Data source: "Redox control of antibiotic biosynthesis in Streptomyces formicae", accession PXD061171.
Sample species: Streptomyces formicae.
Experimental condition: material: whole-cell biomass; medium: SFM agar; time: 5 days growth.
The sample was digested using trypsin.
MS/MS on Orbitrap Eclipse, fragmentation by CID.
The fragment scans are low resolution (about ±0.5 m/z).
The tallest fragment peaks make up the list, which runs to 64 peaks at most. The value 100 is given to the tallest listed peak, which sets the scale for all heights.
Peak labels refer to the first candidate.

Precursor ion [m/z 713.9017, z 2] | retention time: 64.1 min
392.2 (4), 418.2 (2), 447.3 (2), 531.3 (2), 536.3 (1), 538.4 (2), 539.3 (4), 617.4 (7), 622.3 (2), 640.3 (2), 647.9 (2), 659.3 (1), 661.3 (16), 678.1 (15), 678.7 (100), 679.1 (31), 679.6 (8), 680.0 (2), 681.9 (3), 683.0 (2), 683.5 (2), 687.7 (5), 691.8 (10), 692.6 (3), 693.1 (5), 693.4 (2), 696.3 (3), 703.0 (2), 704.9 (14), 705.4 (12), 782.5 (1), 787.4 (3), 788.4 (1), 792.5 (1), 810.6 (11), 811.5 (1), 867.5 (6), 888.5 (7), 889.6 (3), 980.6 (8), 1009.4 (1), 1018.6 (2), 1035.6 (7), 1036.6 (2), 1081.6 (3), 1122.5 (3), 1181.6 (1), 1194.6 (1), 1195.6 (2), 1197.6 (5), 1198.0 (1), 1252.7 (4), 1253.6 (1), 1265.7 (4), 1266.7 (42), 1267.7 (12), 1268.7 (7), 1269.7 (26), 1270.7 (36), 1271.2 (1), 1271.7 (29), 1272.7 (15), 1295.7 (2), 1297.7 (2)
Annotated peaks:
precursor-H2O(2+)	704.9
b5	810.6
b7	980.6
y6	617.4
y10	1035.6
y9	888.5
b6	867.5
b10	1252.7
b1	392.2
b2	539.3
y8	787.4
b8	1081.6
y9 isotope	889.6
b3	640.3
a4	683.5
y4	447.3
y10 isotope	1036.6
b10 isotope	1253.6
y8 isotope	788.4
b5 isotope	811.5
Call: (tmtpro)-SFTAVGITGNR (probable, 90%)
Chemical formula: C56[13C]7H104N16[15N]2O19
Explained intensity: 18%
Source protein: alanine--glyoxylate transaminase (KY5_6702, A0A291QIU6)
Location: 139-149